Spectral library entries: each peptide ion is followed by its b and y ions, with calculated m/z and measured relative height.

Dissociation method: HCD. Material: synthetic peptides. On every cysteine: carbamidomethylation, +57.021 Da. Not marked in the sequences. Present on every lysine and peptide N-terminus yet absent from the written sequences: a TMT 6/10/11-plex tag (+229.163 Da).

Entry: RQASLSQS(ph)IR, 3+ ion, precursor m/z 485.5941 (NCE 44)
175.119 100 y1
193.639 18 b1^2+
257.669 11 b2^2+
288.203 31 y2
293.187 9 b3^2+
336.703 26 b4^2+
386.271 25 b1
393.245 17 b5^2+
436.761 28 b6^2+
500.790 30 b7^2+
585.367 2 b3
672.399 9 b4
785.483 4 b5
872.515 5 b6

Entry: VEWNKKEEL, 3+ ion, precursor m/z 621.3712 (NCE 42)
132.102 5 y1
329.239 79 b1
458.281 100 b2
552.855 10 y5^2+
558.334 16 b5^2+
609.877 14 y6^2+
644.361 19 b3
702.916 28 y7^2+
747.445 30 y4
758.403 24 b4
767.438 39 y8^2+
1104.703 5 y5

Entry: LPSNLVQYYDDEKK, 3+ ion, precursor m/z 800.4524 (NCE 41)
343.254 100 b1
367.270 7 y2^2+
376.276 28 y1
431.792 22 y3^2+
440.307 3 b2
489.305 19 y4^2+
527.339 13 b3
546.819 3 y5^2+
628.350 4 y6^2+
641.382 54 b4
709.882 5 y7^2+
733.534 10 y2
754.466 29 b5
773.911 4 y8^2+
823.445 6 y9^2+
853.534 11 b6
862.576 11 y3
977.603 9 y4
980.525 1 y12^2+
981.593 7 b7
1012.541 1 b13^2+
1029.051 2 y13^2+
1092.630 7 y5
1144.656 5 b8
1255.693 8 y6
1418.757 6 y7
1422.747 1 b10
1546.815 3 y8
1645.884 1 y9

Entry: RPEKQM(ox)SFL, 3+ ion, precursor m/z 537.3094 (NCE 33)
132.102 100 y1
193.639 87 b1^2+
279.170 70 y2
306.687 65 b3^2+
386.271 30 b1
485.316 61 b4^2+
549.345 39 b5^2+
612.828 35 y8^2+
622.863 39 b6^2+
666.379 52 b7^2+
739.913 30 b8^2+

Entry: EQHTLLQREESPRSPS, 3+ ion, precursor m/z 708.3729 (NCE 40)
203.103 99 y2
290.135 22 y3
312.669 64 b3^2+
359.213 54 b1
363.193 100 b4^2+
419.735 46 b5^2+
476.277 22 b6^2+
487.271 73 b2
522.757 7 y9^2+
540.306 9 b7^2+
543.289 37 y5
586.786 6 y10^2+
618.357 23 b8^2+
624.330 30 b3
630.321 65 y6
643.328 10 y11^2+
682.878 15 b9^2+
699.870 14 y12^2+
725.378 26 b4
747.399 49 b10^2+
750.394 18 y13^2+
759.363 28 y7
790.915 27 b11^2+
818.924 26 y14^2+
838.462 26 b5
839.442 22 b12^2+
882.953 31 y15^2+
888.406 39 y8
951.546 20 b6

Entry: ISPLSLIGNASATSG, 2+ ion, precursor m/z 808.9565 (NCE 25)
163.071 9 y2
264.119 26 y3
335.156 7 y4
343.254 9 b1
422.188 13 y5
430.286 13 b2
493.225 7 y6
640.423 17 b4
664.290 13 y8
727.455 17 b5
777.374 9 y9
840.539 65 b6
953.623 100 b7
1010.645 28 b8
1124.688 24 b9
1195.725 37 b10
1282.757 20 b11
1353.794 24 b12

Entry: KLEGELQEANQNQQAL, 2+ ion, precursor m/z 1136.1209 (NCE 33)
132.102 5 y1
203.139 4 y2
331.198 11 y3
573.299 7 y5
587.428 46 b1
693.406 65 b8^2+
700.512 19 b2
728.924 52 b9^2+
785.946 71 b10^2+
829.555 43 b3
849.975 84 b11^2+
886.576 10 b4
906.996 83 b12^2+
971.026 100 b13^2+
1015.619 57 b5
1035.055 67 b14^2+
1070.574 44 b15^2+
1128.703 41 b6
1256.761 50 b7
1385.804 42 b8
1456.841 28 b9
1570.884 13 b10
1698.943 9 b11